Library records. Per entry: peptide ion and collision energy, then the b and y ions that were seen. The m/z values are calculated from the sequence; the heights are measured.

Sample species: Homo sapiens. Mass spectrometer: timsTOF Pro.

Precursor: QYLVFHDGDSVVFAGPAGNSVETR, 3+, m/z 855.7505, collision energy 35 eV
465.7356 735 y9^2
494.2463 524 y10^2
504.2776 229 y4
529.7649 541 y11^2
581.7618 484 b10^2
591.3097 475 y5
603.2991 515 y12^2
631.2960 585 b11^2
680.8303 999 b12^2
705.3526 471 y6
754.3644 449 b13^2
762.3741 396 y7
789.8830 400 b14^2
803.3970 40 y16^2
833.4112 357 y8
930.4639 317 y9
930.9494 400 b18^2
957.9507 128 y19^2
960.4574 40 b8
987.4854 299 y10
1058.5225 383 y11
1081.0211 321 y21^2
1162.5164 352 b10
1205.5909 40 y12
1261.5848 211 b11
1507.7216 202 b13

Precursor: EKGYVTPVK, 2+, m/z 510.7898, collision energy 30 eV
258.1448 617 b2
315.1663 364 b3
343.2340 999 y3
444.2816 497 y4
478.2296 442 b4
543.3501 239 y5
678.3457 318 b6
706.4134 364 y6
763.4349 971 y7
775.3985 258 b7

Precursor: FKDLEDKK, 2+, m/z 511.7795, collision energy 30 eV
275.2078 999 y2
390.2347 554 y3
391.1976 800 b3
519.2773 828 y4
632.3614 274 y5
747.3883 664 y6
875.4833 513 y7

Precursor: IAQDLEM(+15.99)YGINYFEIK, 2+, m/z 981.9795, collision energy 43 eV
260.1969 999 y2
389.2395 469 y3
428.2140 617 b4
536.3079 513 y4
541.2980 495 b5
670.3406 825 b6
813.4141 808 y6
817.3760 930 b7
926.4982 469 y7
980.4393 625 b8
983.5197 686 y8
1037.4608 565 b9
1146.5830 348 y9
1150.5449 739 b10
1293.6184 591 y10
1422.6610 391 y11
1650.7720 443 y13